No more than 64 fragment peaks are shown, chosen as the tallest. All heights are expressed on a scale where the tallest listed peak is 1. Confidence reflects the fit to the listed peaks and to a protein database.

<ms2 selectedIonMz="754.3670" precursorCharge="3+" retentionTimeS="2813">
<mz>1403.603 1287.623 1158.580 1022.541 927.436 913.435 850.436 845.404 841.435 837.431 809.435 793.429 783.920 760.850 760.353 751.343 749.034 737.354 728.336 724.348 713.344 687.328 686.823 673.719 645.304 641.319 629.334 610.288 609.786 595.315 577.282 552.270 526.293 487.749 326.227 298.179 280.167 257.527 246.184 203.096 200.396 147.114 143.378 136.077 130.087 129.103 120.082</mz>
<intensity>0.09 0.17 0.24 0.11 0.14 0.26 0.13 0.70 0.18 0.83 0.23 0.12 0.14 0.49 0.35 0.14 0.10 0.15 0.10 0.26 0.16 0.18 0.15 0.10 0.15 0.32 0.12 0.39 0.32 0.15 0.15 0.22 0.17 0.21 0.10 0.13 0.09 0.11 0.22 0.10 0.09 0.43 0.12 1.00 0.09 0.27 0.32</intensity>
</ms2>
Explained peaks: imm F at 120.082 | y1-H2O at 129.103 | y1-NH3 at 130.087 | imm Y at 136.077 | y1 at 147.114 | y2 at 246.184 | b8++ at 487.749 | b9++ at 552.270 | b5 at 577.282 | b10++ at 609.786 | b10++ isotope at 610.288 | y5 at 629.334 | b11++ at 645.304 | b12-H2O++ at 686.823 | b12-H2O++ isotope at 687.328 | b6 at 724.348 | b13-H2O++ at 751.343 | b13++ at 760.353 | b13++ isotope at 760.850 | a7 at 809.435 | b7 at 837.431 | b15++ at 845.404 | y10 at 1158.580 | y11 at 1287.623
Ranking:
1) REAGYFLHEDATELGYYVK, secure
Chemical formula: C104H149N25O32 | Matched intensity: 71% | Cleavages seen: 12 of 18 | Neutral mass: 2260.079 Da | Order taken from the database: R1-Y5, T12-E13

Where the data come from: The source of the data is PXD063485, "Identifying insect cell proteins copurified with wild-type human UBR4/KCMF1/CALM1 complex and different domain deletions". The sample was taken from Trichoplusia ni. Experimental condition: strain: High Five cells; material: purified recombinant human UBR4/KCMF1/CALM1 complex with copurified insect proteins; extract: HisTrap affinity and size-exclusion purification. Protease for the digest: trypsin. Tandem mass spectra were obtained on Orbitrap Exploris 480 by means of HCD fragmentation.